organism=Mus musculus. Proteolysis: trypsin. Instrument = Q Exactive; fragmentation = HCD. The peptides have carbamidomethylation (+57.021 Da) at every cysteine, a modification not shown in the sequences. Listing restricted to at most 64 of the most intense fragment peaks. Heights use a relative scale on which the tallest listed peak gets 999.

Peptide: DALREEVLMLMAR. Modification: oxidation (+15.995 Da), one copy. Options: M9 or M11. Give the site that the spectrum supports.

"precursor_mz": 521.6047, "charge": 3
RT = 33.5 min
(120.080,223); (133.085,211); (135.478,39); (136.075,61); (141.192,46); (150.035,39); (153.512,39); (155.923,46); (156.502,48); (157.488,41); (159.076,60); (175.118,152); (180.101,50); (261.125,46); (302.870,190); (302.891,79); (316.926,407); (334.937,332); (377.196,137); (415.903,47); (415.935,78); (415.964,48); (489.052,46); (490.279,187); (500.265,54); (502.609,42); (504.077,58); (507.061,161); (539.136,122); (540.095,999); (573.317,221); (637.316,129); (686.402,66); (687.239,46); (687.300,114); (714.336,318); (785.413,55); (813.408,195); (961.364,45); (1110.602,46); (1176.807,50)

The evidence from y3 at 377.196 and y4 at 490.279 fits M9 and not M11. Position of the modification: M9. Written out: DALREEVLM[Oxidation]LMAR.

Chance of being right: 0.99
Matched peaks: 159.076 -> a2 | 175.118 -> y1 | 377.196 -> y3 | 490.279 -> y4 | 573.317 -> y5-CH4SO | 637.316 -> y5 | 686.402 -> y6-CH4SO | 714.336 -> b6 | 785.413 -> a7 | 813.408 -> b7